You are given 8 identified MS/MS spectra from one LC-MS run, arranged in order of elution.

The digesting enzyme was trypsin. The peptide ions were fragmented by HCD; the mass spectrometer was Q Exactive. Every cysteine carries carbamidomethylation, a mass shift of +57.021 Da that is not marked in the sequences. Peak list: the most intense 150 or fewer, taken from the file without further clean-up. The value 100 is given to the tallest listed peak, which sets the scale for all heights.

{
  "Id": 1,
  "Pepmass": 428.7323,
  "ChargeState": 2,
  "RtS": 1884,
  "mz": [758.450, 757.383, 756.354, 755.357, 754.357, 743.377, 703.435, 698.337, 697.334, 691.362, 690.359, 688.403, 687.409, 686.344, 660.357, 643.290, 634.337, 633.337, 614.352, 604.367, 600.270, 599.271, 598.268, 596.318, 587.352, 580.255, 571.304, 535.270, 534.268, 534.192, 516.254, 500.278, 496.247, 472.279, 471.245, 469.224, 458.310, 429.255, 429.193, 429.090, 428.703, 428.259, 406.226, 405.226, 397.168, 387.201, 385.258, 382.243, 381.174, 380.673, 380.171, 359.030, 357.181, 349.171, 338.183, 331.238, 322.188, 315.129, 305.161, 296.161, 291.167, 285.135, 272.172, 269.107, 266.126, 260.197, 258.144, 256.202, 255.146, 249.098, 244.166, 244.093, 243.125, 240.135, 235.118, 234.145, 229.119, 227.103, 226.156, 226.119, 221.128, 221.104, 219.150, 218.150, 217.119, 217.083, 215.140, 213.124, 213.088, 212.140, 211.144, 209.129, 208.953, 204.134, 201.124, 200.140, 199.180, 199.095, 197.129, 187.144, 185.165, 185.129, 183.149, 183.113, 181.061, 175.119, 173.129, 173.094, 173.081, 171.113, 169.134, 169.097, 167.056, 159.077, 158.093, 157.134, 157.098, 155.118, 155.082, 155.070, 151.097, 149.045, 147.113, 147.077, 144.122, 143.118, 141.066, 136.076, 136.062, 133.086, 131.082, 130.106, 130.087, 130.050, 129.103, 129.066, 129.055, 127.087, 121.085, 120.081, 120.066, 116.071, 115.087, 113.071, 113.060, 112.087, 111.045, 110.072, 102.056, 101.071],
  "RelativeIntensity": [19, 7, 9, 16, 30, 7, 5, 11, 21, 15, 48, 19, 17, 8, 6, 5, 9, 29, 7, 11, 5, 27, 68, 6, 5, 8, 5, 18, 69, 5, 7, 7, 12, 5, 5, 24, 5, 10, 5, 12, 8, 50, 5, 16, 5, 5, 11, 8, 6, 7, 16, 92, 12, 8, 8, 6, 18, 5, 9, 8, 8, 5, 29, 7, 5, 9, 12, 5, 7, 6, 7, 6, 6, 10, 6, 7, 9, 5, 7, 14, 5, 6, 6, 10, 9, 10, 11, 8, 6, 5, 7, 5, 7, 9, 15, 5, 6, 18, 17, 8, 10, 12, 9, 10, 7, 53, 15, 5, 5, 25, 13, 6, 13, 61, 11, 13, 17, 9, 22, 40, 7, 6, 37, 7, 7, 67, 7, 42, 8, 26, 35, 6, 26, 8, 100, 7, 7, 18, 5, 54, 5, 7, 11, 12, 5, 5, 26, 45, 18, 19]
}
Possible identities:
1. VAADDPLR	90%
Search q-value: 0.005 | Measured neutral mass: 855.450 Da
Peak annotations: 112.087 imm. R-NH3, 143.118 a_2, 144.122 a_2 M+1, 158.093 y_1-NH3, 171.113 b_2, 175.119 y_1, 357.181 b_4, 385.258 y_3, 500.278 y_4, 686.344 y_6, 757.383 y_7

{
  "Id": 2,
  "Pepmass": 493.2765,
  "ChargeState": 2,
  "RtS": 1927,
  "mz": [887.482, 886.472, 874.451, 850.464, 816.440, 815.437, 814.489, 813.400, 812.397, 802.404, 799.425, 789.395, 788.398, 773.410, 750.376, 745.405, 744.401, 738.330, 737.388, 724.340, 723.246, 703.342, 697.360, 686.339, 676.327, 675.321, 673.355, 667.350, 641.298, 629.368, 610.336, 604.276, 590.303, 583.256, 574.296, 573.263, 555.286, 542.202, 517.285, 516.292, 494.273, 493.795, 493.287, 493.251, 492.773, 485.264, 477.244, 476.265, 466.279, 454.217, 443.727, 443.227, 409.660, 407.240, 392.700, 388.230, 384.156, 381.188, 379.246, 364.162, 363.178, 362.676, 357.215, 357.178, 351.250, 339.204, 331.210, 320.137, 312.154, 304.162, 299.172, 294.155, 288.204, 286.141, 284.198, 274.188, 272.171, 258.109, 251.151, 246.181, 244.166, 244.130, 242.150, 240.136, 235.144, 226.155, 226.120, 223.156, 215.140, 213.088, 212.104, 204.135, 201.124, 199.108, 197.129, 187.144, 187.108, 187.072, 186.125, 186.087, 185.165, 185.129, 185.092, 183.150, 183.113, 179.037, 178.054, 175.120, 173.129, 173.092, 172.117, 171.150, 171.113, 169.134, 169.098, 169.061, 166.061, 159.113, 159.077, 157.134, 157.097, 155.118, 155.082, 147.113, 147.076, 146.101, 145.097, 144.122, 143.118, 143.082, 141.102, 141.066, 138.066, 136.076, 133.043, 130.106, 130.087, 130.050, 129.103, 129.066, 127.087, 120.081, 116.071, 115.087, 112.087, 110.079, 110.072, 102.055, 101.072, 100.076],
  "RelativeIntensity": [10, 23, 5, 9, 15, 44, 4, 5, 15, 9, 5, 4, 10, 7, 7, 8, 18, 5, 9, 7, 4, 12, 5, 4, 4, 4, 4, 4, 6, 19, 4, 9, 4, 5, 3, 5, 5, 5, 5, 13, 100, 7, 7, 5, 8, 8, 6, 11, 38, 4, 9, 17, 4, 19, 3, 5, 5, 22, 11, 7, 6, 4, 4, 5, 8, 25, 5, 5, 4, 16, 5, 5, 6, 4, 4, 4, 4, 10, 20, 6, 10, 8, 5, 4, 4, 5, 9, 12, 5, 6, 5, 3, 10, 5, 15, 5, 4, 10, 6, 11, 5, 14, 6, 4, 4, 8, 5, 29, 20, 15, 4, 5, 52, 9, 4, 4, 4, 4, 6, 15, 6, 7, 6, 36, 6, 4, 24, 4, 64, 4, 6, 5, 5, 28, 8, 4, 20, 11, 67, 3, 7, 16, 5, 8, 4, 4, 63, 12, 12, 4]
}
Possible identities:
1. VAADLQNVR	99%
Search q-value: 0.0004 | Measured neutral mass: 984.538 Da
Peak annotations: 101.072 imm. Q, 112.087 imm. R-NH3, 143.118 a_2, 144.122 a_2 M+1, 171.113 b_2, 172.117 b_2 M+1, 175.120 y_1, 242.150 b_3, 258.109 AAD internal, 274.188 y_2, 357.178 b_4, 388.230 y_3, 516.292 y_4, 629.368 y_5, 744.401 y_6, 745.405 y_6 M+1, 815.437 y_7, 816.440 y_7 M+1, 886.472 y_8, 887.482 y_8 M+1

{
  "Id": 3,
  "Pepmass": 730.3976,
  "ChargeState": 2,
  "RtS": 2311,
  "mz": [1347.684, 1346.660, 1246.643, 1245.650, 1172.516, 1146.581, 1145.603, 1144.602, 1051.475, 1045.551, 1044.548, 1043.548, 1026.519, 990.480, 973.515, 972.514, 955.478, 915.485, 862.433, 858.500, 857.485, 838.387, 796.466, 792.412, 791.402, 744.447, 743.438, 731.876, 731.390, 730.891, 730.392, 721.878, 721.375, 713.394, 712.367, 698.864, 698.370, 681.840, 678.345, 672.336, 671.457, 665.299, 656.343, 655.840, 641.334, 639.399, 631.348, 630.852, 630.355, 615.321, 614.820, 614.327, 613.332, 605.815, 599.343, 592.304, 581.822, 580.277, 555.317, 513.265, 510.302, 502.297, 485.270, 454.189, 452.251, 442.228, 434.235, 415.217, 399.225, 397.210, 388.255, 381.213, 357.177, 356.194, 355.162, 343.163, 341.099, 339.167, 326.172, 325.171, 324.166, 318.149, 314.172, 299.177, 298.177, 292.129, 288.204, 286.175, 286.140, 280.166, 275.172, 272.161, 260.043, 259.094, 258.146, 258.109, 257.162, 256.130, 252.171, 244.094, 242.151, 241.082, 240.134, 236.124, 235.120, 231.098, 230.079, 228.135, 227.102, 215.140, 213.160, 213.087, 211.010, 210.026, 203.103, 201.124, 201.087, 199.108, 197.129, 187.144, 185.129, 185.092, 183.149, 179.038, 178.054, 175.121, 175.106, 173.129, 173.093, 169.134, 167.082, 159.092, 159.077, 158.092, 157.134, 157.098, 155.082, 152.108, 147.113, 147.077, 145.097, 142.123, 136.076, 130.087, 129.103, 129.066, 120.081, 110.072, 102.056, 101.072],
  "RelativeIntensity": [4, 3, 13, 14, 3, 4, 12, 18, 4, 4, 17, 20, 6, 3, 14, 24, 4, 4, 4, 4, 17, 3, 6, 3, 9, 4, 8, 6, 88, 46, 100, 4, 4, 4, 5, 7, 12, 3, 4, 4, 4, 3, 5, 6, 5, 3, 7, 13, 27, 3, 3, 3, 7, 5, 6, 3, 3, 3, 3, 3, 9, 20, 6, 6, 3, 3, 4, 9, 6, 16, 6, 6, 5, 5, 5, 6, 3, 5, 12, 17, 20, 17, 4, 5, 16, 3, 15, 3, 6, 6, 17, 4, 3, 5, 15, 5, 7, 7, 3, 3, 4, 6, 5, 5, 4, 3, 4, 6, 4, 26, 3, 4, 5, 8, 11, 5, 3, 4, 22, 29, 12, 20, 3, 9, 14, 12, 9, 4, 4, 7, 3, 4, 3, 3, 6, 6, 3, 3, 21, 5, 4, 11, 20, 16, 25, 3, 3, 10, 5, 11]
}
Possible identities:
1. LTTTADNLQNIQK	99%
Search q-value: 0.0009 | Measured neutral mass: 1458.781 Da
Peak annotations: 101.072 imm. Q, 129.103 y_1-H2O, 130.087 y_1-NH3, 147.113 y_1, 187.144 a_2, 197.129 b_2-H2O, 215.140 b_2, 257.162 y_2-H2O, 258.146 y_2-NH3, 275.172 y_2, 298.177 b_3-H2O, 343.163 DNL internal, 356.194 NLQ internal, 388.255 y_3, 399.225 b_4-H2O, 485.270 y_4-NH3, 502.297 y_4, 613.332 y_5-NH3, 614.327 y_11-H2O++, 614.820 y_11-NH3++, 615.321 y_11-NH3++ M+1, 630.355 y_5, 730.392 p++, 730.891 p++ M+1, 743.438 y_6, 744.447 y_6 M+1, 857.485 y_7, 955.478 y_8-NH3, 972.514 y_8, 973.515 y_8 M+1, 1026.519 y_9-NH3, 1043.548 y_9, 1044.548 y_9 M+1, 1045.551 y_9 M+2, 1144.602 y_10, 1145.603 y_10 M+1, 1245.650 y_11, 1246.643 y_11 M+1

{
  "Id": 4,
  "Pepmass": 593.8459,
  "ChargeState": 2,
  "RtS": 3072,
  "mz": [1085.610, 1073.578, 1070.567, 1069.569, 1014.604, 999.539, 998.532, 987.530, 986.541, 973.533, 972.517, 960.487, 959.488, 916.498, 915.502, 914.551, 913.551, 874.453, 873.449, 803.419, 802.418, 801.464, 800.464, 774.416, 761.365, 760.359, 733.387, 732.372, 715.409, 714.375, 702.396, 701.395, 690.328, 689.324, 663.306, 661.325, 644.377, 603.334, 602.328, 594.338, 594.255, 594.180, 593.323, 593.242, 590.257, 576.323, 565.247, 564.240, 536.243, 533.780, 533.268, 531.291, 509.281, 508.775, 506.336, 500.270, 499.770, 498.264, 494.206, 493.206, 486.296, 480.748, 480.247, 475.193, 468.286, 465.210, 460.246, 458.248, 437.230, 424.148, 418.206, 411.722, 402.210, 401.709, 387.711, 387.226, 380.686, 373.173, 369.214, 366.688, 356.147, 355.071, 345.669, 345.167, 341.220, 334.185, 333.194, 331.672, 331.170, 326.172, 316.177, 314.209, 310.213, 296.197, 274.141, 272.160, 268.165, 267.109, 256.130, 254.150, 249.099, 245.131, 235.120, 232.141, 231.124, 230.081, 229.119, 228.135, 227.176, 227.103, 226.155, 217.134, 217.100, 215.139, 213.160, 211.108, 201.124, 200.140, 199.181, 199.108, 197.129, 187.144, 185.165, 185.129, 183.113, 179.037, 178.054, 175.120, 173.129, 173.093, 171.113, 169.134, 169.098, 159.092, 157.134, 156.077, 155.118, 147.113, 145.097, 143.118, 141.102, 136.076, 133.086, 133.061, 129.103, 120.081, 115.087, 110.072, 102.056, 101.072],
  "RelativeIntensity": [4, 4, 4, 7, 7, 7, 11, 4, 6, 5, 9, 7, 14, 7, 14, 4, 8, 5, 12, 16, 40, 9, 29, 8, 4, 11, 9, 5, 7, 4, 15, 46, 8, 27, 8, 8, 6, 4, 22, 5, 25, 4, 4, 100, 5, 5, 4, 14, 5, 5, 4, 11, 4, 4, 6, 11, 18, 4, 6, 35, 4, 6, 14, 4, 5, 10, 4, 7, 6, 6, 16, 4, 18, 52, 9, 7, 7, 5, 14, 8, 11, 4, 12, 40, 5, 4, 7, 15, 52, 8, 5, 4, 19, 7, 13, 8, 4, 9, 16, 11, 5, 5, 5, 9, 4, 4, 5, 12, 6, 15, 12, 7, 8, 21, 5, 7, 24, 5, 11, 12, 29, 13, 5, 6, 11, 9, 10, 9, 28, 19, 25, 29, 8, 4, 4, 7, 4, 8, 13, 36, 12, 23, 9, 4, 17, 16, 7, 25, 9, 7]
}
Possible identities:
1. TATLVVAIGEGR	99%
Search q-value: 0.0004 | Measured neutral mass: 1185.677 Da
Peak annotations: 102.056 imm. E, 145.097 a_2, 173.093 b_2, 175.120 y_1, 232.141 y_2, 256.130 b_3-H2O, 274.141 b_3, 369.214 b_4-H2O, 387.226 b_4, 418.206 y_4, 468.286 b_5-H2O, 486.296 b_5, 531.291 y_5, 602.328 y_6, 603.334 y_6 M+1, 701.395 y_7, 702.396 y_7 M+1, 800.464 y_8, 801.464 y_8 M+1, 913.551 y_9, 914.551 y_9 M+1, 1014.604 y_10

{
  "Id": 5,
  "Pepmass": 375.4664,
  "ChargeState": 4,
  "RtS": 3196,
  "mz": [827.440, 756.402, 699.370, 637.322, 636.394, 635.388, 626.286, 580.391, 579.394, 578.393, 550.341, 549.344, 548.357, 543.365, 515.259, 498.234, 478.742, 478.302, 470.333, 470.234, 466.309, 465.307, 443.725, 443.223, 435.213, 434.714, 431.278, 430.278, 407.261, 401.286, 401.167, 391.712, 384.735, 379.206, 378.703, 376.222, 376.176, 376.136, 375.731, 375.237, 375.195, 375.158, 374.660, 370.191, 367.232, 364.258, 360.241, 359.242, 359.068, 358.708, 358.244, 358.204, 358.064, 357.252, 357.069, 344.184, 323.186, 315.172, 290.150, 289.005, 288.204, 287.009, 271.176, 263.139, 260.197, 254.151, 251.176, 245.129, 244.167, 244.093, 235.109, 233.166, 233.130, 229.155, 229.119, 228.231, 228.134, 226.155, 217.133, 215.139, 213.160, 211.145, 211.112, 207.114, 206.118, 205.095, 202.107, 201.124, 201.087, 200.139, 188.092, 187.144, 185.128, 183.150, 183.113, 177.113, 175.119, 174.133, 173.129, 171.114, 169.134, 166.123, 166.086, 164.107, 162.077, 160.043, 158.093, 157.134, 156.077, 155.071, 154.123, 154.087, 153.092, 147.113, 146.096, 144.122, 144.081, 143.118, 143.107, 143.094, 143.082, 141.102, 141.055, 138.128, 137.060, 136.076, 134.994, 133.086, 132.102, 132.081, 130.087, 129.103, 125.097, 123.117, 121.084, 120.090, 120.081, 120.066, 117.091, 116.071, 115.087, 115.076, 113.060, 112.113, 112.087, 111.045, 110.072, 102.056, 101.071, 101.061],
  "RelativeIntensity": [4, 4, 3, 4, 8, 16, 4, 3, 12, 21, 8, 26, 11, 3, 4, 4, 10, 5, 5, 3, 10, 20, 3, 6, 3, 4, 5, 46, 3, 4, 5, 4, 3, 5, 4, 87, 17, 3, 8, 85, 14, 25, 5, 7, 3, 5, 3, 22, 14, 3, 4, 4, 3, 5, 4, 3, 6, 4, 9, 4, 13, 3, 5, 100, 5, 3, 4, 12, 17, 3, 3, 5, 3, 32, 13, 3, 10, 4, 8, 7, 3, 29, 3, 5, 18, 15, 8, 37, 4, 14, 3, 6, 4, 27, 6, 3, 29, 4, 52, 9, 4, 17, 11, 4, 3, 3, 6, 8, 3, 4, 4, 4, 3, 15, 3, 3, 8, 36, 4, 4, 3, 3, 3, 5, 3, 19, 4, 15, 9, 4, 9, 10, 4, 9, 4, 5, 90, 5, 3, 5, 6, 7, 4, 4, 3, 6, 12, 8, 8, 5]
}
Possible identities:
1. KRDDLQEAIAALR	90%
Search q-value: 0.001 | Measured neutral mass: 1497.836 Da
Peak annotations: 101.071 imm. Q, 102.056 imm. E, 112.087 imm. R-NH3, 143.107 b_2++, 158.093 y_1-NH3, 175.119 y_1, 271.176 y_2-NH3, 288.204 y_2, 359.242 y_3, 360.241 y_3 M+1, 370.191 b_6-NH3++, 378.703 b_6++, 430.278 y_4, 431.278 y_4 M+1, 434.714 b_7-NH3++, 435.213 b_7-NH3++ M+1, 443.223 b_7++, 443.725 b_7++ M+1, 470.234 b_8-NH3++, 478.742 b_8++, 498.234 b_4-NH3, 515.259 b_4, 543.365 y_5, 756.402 b_6

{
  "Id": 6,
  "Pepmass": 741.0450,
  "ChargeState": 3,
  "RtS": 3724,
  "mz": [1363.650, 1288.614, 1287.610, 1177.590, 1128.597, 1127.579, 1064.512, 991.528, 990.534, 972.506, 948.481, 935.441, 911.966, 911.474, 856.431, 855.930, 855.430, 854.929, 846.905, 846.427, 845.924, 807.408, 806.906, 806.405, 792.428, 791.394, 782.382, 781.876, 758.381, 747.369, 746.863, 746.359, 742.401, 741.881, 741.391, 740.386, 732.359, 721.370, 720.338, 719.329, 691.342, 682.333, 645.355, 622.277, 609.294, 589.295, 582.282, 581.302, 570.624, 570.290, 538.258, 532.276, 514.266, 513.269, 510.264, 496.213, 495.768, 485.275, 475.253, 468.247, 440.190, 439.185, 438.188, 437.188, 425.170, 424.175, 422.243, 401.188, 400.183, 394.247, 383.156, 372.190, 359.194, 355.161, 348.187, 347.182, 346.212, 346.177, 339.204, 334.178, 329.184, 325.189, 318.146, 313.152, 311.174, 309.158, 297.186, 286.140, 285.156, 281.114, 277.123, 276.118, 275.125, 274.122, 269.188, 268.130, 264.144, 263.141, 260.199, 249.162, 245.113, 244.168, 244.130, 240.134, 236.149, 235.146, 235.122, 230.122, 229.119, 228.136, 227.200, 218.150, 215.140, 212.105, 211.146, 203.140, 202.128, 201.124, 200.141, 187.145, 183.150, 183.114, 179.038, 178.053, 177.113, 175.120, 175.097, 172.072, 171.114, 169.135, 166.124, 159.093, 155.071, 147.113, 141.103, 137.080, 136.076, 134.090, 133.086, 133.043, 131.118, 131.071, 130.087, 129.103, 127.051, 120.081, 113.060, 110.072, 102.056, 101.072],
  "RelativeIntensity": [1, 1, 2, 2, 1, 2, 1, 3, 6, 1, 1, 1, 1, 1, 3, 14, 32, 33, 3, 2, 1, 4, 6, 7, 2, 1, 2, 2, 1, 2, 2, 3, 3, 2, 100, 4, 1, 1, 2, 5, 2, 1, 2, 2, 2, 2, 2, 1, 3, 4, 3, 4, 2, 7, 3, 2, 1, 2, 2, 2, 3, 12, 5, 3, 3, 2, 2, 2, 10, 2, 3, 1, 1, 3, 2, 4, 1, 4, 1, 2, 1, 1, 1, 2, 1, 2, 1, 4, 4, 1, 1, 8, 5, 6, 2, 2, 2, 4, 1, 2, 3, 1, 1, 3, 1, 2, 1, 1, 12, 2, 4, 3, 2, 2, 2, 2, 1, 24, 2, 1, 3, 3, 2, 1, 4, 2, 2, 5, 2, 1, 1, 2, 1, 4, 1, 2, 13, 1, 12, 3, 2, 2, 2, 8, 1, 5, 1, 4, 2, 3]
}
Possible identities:
1. DLGNLPPNICHPTFLGEQAK	99%
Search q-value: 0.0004 | Measured neutral mass: 2220.113 Da
Peak annotations: 101.072 imm. Q, 102.056 imm. E, 110.072 imm. H, 120.081 imm. F, 129.103 y_1-H2O, 130.087 y_1-NH3, 133.043 imm. C(cam), 147.113 y_1, 200.141 y_2-H2O, 201.124 a_2, 202.128 a_2 M+1, 218.150 y_2, 229.119 b_2, 230.122 b_2 M+1, 268.130 b_3-H2O, 285.156 LGN internal, 286.140 b_3, 309.158 PPN internal, 325.189 NLP internal, 329.184 y_3-NH3, 346.177 PTF internal, 346.212 y_3, 372.190 a_4, 383.156 b_4-NH3, 400.183 b_4, 401.188 b_4 M+1, 422.243 NLPP internal, 475.253 y_4, 485.275 a_5, 495.768 y_9++, 513.269 b_5, 532.276 y_5, 622.277 PNICH internal, 645.355 y_6, 719.329 PPNICH internal, 720.338 PPNICH internal M+1, 792.428 y_7, 806.405 y_14++, 806.906 y_14++ M+1, 807.408 y_14++ M+2, 845.924 y_15-H2O++, 846.427 y_15-H2O++ M+1, 854.929 y_15++, 855.430 y_15++ M+1, 855.930 y_15++ M+2, 856.431 y_15++ M+3, 911.474 y_16++, 972.506 y_9-H2O, 990.534 y_9, 1127.579 y_10, 1287.610 y_11, 1288.614 y_11 M+1

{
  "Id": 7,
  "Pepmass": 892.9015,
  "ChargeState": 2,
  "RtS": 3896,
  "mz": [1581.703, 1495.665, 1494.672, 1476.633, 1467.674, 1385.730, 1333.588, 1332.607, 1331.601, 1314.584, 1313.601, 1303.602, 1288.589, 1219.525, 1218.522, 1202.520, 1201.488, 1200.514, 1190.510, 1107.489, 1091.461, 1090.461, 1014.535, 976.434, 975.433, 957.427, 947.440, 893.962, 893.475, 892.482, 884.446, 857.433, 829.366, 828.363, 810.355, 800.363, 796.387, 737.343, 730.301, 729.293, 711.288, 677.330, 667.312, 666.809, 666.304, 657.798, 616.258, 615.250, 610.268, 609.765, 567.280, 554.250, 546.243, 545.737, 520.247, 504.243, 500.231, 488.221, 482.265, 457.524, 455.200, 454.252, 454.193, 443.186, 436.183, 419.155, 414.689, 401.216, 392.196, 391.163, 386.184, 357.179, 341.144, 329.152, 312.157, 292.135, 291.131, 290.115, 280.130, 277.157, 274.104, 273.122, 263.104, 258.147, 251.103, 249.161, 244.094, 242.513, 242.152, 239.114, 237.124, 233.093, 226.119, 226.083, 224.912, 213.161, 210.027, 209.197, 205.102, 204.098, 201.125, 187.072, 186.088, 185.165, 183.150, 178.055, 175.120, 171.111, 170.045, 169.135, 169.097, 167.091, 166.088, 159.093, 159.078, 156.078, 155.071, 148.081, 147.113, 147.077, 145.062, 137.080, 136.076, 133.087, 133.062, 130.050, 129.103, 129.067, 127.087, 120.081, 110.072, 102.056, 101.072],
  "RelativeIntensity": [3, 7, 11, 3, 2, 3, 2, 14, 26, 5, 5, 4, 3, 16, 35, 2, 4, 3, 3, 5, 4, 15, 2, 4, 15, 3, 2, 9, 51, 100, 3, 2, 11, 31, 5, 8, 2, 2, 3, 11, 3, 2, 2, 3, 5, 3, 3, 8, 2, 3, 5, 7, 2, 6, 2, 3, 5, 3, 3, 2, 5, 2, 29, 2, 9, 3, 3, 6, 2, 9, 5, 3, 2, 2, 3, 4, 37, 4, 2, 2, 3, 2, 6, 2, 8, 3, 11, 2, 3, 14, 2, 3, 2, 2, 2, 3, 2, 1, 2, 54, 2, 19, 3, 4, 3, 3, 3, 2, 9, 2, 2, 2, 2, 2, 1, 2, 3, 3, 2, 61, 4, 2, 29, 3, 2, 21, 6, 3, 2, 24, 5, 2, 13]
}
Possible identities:
1. THFNDGGVFDQIYSGQ	99%
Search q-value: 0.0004 | Measured neutral mass: 1783.788 Da
Peak annotations: 101.072 imm. Q, 110.072 imm. H, 120.081 imm. F, 129.067 y_1-H2O, 130.050 y_1-NH3, 136.076 imm. Y, 137.080 imm. Y M+1, 145.062 SG internal, 147.077 y_1, 148.081 y_1 M+1, 186.088 y_2-H2O, 187.072 y_2-NH3, 204.098 y_2, 205.102 y_2 M+1, 233.093 YS-H2O internal, 239.114 b_2, 242.152 QI internal, 244.094 DQ internal, 249.161 IY-CO internal, 251.103 YS internal, 263.104 FD internal, 273.122 y_3-H2O, 274.104 y_3-NH3, 277.157 IY internal, 291.131 y_3, 292.135 y_3 M+1, 357.179 DQI internal, 386.184 b_3, 391.163 FDQ internal, 414.689 b_8++, 436.183 y_4-H2O, 454.193 y_4, 455.200 y_4 M+1, 488.221 b_9++, 500.231 b_4, 504.243 FDQI internal, 545.737 b_10++, 546.243 b_10++ M+1, 567.280 y_5, 609.765 b_11++, 610.268 b_11++ M+1, 615.250 b_5, 616.258 b_5 M+1, 657.798 b_12-NH3++, 666.304 b_12++, 666.809 b_12++ M+1, 667.312 b_12++ M+2, 677.330 y_6-H2O, 711.288 b_7-H2O, 729.293 b_7, 730.301 b_7 M+1, 810.355 y_7, 828.363 b_8, 829.366 b_8 M+1, 947.440 a_9, 957.427 y_8, 975.433 b_9, 976.434 b_9 M+1, 1090.461 b_10, 1091.461 b_10 M+1, 1200.514 b_11-H2O, 1201.488 b_11-NH3, 1218.522 b_11, 1219.525 b_11 M+1, 1303.602 a_12, 1313.601 b_12-H2O, 1314.584 b_12-NH3, 1331.601 b_12, 1332.607 b_12 M+1, 1494.672 b_13, 1495.665 b_13 M+1, 1581.703 b_14

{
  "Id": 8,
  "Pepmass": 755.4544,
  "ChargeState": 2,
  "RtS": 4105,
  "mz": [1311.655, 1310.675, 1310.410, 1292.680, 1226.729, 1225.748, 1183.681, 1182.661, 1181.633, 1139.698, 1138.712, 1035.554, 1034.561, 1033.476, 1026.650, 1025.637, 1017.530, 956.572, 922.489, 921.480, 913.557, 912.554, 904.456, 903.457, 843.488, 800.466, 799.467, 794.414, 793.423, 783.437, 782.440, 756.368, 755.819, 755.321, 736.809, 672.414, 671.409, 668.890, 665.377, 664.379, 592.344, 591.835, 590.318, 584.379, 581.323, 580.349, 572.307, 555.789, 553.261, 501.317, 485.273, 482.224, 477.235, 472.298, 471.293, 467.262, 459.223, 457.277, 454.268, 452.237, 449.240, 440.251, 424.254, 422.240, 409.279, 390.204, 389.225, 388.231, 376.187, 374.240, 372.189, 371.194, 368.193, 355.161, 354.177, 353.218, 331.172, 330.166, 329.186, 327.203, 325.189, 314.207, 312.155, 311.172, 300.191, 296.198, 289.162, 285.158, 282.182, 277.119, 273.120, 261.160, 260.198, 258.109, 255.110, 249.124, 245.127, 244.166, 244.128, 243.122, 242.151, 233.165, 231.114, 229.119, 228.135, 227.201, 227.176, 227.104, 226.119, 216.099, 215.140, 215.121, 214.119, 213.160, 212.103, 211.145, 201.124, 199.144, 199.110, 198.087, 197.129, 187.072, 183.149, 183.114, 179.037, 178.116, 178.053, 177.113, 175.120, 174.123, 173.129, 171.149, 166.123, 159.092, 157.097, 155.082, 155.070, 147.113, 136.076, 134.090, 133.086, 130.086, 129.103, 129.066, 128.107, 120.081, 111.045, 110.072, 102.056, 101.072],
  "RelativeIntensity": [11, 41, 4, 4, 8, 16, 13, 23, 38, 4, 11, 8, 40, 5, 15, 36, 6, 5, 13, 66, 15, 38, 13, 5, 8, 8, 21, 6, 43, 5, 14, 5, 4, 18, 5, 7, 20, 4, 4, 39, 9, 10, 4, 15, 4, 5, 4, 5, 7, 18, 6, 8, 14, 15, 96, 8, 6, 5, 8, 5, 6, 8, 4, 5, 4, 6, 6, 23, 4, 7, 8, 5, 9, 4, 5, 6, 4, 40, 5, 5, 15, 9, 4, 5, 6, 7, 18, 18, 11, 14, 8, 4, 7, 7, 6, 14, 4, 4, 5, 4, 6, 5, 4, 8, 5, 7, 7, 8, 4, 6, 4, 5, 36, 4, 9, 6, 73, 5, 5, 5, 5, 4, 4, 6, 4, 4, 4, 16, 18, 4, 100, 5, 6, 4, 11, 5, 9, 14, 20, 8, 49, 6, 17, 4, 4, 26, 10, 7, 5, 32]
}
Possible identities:
1. VGQSLLLQSLPNLK	99%
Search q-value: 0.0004 | Measured neutral mass: 1508.894 Da
Peak annotations: 101.072 imm. Q, 129.103 a_2, 130.086 y_1-NH3, 147.113 y_1, 157.097 b_2, 255.110 GQS-H2O internal, 260.198 y_2, 273.120 GQS internal, 285.158 b_3, 296.198 SLL-H2O internal, 314.207 SLL internal, 325.189 LPN internal, 354.177 b_4-H2O, 355.161 b_4-NH3, 372.189 b_4, 374.240 y_3, 454.268 y_4-NH3, 457.277 a_5, 467.262 b_5-H2O, 471.293 y_4, 472.298 y_4 M+1, 485.273 b_5, 580.349 b_6-H2O, 581.323 b_6-NH3, 584.379 y_5, 668.890 y_12-NH3++, 671.409 y_6, 672.414 y_6 M+1, 782.440 y_7-NH3, 783.437 y_7-NH3 M+1, 799.467 y_7, 800.466 y_7 M+1, 912.554 y_8, 913.557 y_8 M+1, 1025.637 y_9, 1138.712 y_10, 1225.748 y_11
Probably co-isolated: TVEFLQEYIVNR [z=2] - 175.120 y_1, 201.124 b_2, 289.162 y_2, 330.166 b_3, 388.231 y_3, 477.235 b_4, 501.317 y_4, 590.318 b_5, 664.379 y_5, 793.423 y_6, 921.480 y_7, 1034.561 y_8, 1181.633 y_9, 1310.675 y_10